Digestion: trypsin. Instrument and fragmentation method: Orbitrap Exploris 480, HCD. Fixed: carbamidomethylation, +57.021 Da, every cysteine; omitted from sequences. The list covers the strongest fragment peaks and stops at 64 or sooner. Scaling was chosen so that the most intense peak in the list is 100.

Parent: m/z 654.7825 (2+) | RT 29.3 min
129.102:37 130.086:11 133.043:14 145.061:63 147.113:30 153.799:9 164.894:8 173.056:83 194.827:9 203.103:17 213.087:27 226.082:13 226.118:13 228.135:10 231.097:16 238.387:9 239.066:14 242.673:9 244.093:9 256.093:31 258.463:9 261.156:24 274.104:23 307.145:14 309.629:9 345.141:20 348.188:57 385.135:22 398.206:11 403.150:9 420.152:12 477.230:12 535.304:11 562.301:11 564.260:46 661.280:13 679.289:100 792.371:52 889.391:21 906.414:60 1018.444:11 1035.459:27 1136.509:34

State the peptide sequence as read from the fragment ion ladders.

From precursor m/z 654.7825 and charge 2+, the neutral mass comes to 1307.550 Da.

y ions: C-terminus first, starting mass water plus a proton (19.018):
y1 147.113: +128.095 = K
y2 261.156: +114.043 = N
y3 348.188: +87.032 = S
y4 477.230: +129.042 = E
y5 564.260: +87.030 = S
y6 679.289: +115.029 = D
y7 792.371: +113.082 = L/I
y8 906.414: +114.043 = N
y9 1035.459: +129.045 = E
y10 1136.509: +101.050 = T
Step from the final y ion to the whole peptide (MH+): 172.05 = possibly D + G

The b-ion series, read from the N-terminus, with a start of 1.007 (one proton):
b? 173.056: +172.049 = possibly D + G
b? 274.104: +101.048 = T
b? 403.150: +129.046 = E

Partial sequence: <gap 172.049>TENLDSESNK. L = Leu or Ile.

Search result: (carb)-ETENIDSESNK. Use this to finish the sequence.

172.049 = (carb)-E (calculated 172.048)
The peptide's calculated mass is 1307.548 Da.

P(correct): 90%
Ion assignments:
ion	m/z
y1-H2O	129.10
y1-NH3	130.09
a1	145.06
y1	147.11
b1	173.06
int TE-CO	203.10
int TE-H2O	213.09
int EN-H2O	226.08
int NI	228.14
int TE	231.10
int EN	244.09
b2-H2O	256.09
y2	261.16
b2	274.10
int TEN	345.14
y3	348.19
b3-H2O	385.14
b3	403.15
y4	477.23
y5	564.26
y6-H2O	661.28
y6	679.29
y7	792.37
y8-NH3	889.39
y8	906.41
y9	1035.46
y10	1136.51